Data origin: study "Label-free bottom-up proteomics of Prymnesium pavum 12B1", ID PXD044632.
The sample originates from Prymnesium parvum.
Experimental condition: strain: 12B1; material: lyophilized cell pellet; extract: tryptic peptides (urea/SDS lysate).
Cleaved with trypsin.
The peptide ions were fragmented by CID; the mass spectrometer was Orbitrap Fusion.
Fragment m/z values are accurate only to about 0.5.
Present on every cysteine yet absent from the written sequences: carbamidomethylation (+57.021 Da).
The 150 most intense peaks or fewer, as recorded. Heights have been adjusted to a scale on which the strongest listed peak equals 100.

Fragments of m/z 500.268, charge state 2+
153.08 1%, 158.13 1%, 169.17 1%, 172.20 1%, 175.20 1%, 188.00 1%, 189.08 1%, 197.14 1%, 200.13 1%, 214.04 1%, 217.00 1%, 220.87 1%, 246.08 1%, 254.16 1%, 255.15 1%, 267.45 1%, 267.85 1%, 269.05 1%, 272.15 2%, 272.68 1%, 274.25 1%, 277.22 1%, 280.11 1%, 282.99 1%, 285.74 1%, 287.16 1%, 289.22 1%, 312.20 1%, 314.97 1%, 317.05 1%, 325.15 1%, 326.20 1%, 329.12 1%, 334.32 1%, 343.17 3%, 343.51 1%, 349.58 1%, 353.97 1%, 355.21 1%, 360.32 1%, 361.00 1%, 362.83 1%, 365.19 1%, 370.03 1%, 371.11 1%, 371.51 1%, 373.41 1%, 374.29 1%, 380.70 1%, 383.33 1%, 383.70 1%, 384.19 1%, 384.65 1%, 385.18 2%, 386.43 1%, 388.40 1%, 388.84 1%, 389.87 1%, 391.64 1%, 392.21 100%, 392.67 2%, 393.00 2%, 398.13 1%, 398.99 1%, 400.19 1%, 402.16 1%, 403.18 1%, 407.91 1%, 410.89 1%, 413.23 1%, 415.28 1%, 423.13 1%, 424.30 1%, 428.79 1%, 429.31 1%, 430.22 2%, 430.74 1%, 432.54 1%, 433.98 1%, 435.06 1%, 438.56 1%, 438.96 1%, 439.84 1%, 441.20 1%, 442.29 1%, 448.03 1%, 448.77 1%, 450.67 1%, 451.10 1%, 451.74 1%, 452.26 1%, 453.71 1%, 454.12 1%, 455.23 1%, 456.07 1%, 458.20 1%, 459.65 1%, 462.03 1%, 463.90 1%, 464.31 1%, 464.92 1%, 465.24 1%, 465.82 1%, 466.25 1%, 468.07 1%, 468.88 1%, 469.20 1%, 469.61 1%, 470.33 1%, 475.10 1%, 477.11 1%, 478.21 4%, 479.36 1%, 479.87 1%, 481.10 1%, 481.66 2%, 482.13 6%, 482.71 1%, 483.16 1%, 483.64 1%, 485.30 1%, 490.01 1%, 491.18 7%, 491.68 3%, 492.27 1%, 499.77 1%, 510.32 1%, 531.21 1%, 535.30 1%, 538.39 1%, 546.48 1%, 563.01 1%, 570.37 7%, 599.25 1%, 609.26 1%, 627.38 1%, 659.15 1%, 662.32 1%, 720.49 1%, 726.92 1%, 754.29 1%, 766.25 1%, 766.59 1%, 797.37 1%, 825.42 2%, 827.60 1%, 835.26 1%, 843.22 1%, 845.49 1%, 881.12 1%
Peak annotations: y2 at 272.15, y5 at 570.37, parent-H2O(2+) at 491.18
Sequence: SASPSRAAPR
How sure: 90%
Mods: none; Elemental formula: C40H70N16O14; Cleavages seen: 2 of 9; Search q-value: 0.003; Order not shown by the fragments: S1-S5, R6-A8, P9-R10